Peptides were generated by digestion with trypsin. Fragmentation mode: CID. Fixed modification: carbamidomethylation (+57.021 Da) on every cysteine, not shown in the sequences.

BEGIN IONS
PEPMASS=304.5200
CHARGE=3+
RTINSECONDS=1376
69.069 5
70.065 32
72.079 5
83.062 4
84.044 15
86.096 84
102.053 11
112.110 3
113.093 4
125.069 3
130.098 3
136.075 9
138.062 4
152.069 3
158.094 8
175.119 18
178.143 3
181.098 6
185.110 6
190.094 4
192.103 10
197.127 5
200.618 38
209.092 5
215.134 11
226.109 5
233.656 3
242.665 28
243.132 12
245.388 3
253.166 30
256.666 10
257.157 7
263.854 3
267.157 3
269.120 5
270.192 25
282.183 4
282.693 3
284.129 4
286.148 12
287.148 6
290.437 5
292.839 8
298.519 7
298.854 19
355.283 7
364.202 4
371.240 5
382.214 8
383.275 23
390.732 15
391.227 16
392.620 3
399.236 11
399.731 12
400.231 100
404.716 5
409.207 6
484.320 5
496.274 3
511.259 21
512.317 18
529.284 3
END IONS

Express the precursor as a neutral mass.
Take the m/z, subtract 1.00728, multiply what remains by 3, and you get 910.538 Da.

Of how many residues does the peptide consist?
A total of 7 residues.

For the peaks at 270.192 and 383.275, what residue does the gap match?
Gap: 113.083 | Match: leucine or isoleucine (L/I) | Residue mass: 113.084

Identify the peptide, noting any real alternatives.
1. IRLEPQR - probable, 95%

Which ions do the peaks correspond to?
Imm-P at 70.065 | Imm-E-H2O at 84.044 | Imm-L/I at 86.096 | Imm-E at 102.053 | y(1)-NH3 at 158.094 | y(1) at 175.119 | y(3)-NH3(2+) at 192.103 | y(3)(2+) at 200.618 | int LE at 243.132 | b(2)-NH3 at 253.166 | b(4)(2+) at 256.666 | b(2) at 270.192 | y(2)-NH3 at 286.148 | a(3) at 355.283 | b(3) at 383.275 | int RLE at 399.236 | y(6)(2+) at 399.731 | y(3) at 400.231 | a(4) at 484.320 | y(4)-H2O at 511.259 | b(4) at 512.317

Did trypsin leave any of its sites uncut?
Yes: after R2 (1 in all).